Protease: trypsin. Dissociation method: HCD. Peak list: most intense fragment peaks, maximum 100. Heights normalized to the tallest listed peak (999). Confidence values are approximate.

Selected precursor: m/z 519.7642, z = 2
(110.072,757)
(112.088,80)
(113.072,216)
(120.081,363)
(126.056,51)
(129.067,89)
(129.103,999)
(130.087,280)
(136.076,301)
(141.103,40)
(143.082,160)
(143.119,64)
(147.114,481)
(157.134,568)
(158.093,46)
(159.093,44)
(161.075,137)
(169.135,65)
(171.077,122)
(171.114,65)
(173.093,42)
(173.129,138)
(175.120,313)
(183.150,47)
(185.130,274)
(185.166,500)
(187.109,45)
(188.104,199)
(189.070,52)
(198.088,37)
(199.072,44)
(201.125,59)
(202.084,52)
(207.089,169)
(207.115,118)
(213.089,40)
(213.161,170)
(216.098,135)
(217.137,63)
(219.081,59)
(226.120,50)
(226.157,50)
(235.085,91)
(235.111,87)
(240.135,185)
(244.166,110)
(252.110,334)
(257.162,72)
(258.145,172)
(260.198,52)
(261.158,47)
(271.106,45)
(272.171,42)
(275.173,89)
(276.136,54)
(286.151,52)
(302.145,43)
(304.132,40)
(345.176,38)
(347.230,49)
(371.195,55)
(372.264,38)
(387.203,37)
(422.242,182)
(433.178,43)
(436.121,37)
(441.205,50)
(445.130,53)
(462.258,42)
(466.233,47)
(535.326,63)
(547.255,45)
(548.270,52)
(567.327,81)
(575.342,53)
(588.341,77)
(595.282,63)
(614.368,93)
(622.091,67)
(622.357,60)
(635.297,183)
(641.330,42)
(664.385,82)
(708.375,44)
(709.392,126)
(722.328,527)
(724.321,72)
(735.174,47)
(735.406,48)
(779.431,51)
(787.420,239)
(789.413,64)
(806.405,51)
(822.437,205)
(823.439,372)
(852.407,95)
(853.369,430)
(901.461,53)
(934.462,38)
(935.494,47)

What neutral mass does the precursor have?
In daltons, 1037.514, from (m/z − 1.00728) × 2.

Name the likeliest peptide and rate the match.
HNPDLDSLK, 0.99

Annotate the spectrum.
[(110.07, "imm. H"), (129.10, "y1-H2O"), (130.09, "y1-NH3"), (147.11, "y1"), (235.09, "b2-NH3"), (252.11, "b2"), (260.20, "y2"), (347.23, "y3"), (462.26, "y4"), (575.34, "y5"), (787.42, "y7"), (901.46, "y8")]